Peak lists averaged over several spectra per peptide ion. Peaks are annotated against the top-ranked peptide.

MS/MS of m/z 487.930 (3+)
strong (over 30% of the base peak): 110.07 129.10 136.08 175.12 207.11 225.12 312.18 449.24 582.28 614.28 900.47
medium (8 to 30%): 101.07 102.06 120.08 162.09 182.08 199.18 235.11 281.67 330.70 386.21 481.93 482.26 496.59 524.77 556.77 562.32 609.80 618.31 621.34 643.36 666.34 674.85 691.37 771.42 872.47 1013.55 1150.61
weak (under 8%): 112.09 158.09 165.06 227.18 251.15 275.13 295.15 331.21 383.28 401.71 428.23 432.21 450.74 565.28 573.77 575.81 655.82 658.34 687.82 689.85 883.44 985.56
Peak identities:
- 175.12: y1
- 312.18: y2
- 449.24: y3
- 225.12: y3++
- 562.32: y4
- 281.67: y4++
- 691.37: y5
- 618.31: y9++
- 674.85: y10++
- 227.18: b2
- 383.28: b3
- 643.36: b5
- 771.42: b6
- 386.21: b6++
- 900.47: b7
- 450.74: b7++
- 1013.55: b8
- 1150.61: b9
- 575.81: b9++
- 158.09: y1-NH3
- 295.15: y2-NH3
- 432.21: y3-NH3
- 401.71: y6-NH3++
- 609.80: y9-NH3++
- 666.34: y10-NH3++
- 883.44: b7-NH3
- 199.18: a2
- 872.47: a7
- 985.56: a8
- 481.93: parent-H2O+++
- 482.26: parent-NH3+++
- 251.15: internal LH
- 275.13: internal HH
- 101.07: immonium Q
- 102.06: immonium E
- 110.07: immonium H
- 112.09: immonium R-NH3
Best hit: LLRMEQELHHR
Reliability: 99%
Modified residues: none | Molecular formula: C62H104N22O17S | Protein match: Chaperone protein ClpB (clpB, P63284) | Organism: Escherichia coli

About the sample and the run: Organism(s): Escherichia coli. Fragmented by HCD.